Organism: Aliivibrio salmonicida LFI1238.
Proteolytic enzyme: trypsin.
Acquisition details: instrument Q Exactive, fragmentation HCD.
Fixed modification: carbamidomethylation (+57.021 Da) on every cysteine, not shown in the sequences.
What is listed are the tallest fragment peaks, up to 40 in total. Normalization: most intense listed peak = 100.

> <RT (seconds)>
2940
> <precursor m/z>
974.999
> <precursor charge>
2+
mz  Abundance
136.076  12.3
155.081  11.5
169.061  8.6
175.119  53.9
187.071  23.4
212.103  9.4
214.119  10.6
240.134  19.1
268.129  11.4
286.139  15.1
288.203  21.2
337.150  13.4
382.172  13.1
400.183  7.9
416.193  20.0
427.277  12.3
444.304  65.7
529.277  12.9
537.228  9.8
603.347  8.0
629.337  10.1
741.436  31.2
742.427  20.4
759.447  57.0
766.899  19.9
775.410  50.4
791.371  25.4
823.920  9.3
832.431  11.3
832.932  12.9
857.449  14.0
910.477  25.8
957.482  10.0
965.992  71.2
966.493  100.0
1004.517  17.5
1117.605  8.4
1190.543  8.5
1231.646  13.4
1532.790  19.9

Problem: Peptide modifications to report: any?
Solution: No, none.

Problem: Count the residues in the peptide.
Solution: 17 residues long.

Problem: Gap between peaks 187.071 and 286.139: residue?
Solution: gap=99.068; residue=valine (V); residue mass=99.068

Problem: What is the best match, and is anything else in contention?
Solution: EGVNPGFNLFDLSDRIR
Match probability: 99%

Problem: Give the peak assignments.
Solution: int PG = 155.081, b(2)-H2O = 169.061, y(1) = 175.119, b(2) = 187.071, int NP = 212.103, int VN = 214.119, b(3)-H2O = 268.129, b(3) = 286.139, y(2) = 288.203, b(4)-H2O = 382.172, b(4) = 400.183, int NPGF = 416.193, y(3)-NH3 = 427.277, y(3) = 444.304, int PGFNL = 529.277, b(6)-NH3 = 537.228, y(5)-NH3 = 629.337, y(6)-H2O = 741.436, y(6)-NH3 = 742.427, y(6) = 759.447, y(13)-NH3++ = 766.899, y(13)++ = 775.410, y(14)-NH3++ = 823.920, y(14)++ = 832.431, y(14)++ isotope = 832.932, y(7)-NH3 = 857.449, y(16)++ = 910.477, precursor-H2O++ = 965.992, precursor-NH3++ = 966.493, y(8)-NH3 = 1004.517, y(9)-NH3 = 1117.605, b(11) = 1190.543, y(10)-NH3 = 1231.646, y(13)-NH3 = 1532.790

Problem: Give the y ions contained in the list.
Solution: y1, y2, y3, y6, y13, y14 and y16.

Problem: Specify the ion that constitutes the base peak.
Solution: The signal at m/z 966.493 corresponds to precursor-NH3++, namely the whole peptide after loss of ammonia.

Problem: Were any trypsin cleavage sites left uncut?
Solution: 1; cleavage was missed after R15.